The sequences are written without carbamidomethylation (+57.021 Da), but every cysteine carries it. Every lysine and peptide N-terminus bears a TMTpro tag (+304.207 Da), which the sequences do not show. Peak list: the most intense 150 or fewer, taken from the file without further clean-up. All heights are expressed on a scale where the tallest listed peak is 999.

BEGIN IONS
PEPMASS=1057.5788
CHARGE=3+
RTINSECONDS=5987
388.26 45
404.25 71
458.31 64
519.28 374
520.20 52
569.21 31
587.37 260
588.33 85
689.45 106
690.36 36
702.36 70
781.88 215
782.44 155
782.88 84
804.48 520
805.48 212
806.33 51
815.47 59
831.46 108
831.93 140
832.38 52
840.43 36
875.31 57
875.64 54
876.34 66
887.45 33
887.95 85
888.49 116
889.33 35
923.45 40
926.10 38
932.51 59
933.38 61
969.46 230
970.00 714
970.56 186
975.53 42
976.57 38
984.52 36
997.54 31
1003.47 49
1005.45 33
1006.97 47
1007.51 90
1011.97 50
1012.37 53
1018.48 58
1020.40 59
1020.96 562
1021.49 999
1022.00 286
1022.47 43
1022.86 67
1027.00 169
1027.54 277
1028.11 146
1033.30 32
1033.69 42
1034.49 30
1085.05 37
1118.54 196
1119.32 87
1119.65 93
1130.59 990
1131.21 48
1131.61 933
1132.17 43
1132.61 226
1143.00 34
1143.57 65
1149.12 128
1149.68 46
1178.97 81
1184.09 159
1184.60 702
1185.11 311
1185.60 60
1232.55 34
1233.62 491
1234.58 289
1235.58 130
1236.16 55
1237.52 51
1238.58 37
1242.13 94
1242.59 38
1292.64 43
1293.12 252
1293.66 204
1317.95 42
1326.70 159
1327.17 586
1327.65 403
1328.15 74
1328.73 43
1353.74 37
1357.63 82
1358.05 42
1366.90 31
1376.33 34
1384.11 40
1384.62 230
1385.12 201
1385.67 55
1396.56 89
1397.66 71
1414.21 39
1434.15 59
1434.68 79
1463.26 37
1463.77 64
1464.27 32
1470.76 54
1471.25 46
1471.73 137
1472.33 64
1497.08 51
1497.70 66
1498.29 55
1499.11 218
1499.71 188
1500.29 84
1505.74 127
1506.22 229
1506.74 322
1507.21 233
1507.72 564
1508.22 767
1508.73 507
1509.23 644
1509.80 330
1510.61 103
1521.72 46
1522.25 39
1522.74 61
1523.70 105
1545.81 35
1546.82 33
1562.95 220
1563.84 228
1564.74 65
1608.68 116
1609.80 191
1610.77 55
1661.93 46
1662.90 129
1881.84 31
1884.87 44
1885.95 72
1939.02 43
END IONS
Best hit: VDGLDAGADDYLVKPFALDELVAR
Confidence in the match: 99%
PTMs: only the fixed ones
Formula: C131[13C]14H230N30[15N]4O44
Error: -0.3 ppm
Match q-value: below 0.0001
Protein match: Tricarboxylate transport transcriptional regulator TctD (KY5_5541c, A0A291QFS0)
Position in protein: 108-131
Stretches of unproven order: G3-L4, F16-A17, L21-V22
Identified fragments: b1 at 404.25 | y4 at 458.31 | b2 at 519.28 | b2 M+1 at 520.20 | y5 at 587.37 | y5 M+1 at 588.33 | b4 at 689.45 | b4 M+1 at 690.36 | y6 at 702.36 | b5 at 804.48 | b5 M+1 at 805.48 | y7 at 815.47 | y12++ at 831.93 | b6 at 875.64 | y13++ at 888.49 | b7 at 932.51 | y14++ at 970.00 | b8 at 1003.47 | b14++ at 1021.49 | y15++ at 1027.54 | y9 at 1033.69 | b9 at 1118.54 | y10 at 1130.59 | y18++ at 1149.12 | b17++ at 1178.97 | y19++ at 1184.60 | b10 at 1233.62 | b10 M+1 at 1234.58 | y20++ at 1242.13 | b19++ at 1293.12 | y22++ at 1327.17 | b20++ at 1357.63 | y23++ at 1384.62 | b11 at 1396.56 | b11 M+1 at 1397.66 | b22++ at 1463.26 | b23++ at 1499.11 | y11 at 1562.95 | y11 M+1 at 1563.84 | b13 at 1608.68 | y12 at 1661.93

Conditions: Sample source (organism): Streptomyces formicae. Digestion enzyme: trypsin. Instrument used: Orbitrap Eclipse. Fragmentation used: CID. Fragment m/z values are accurate only to about 0.5.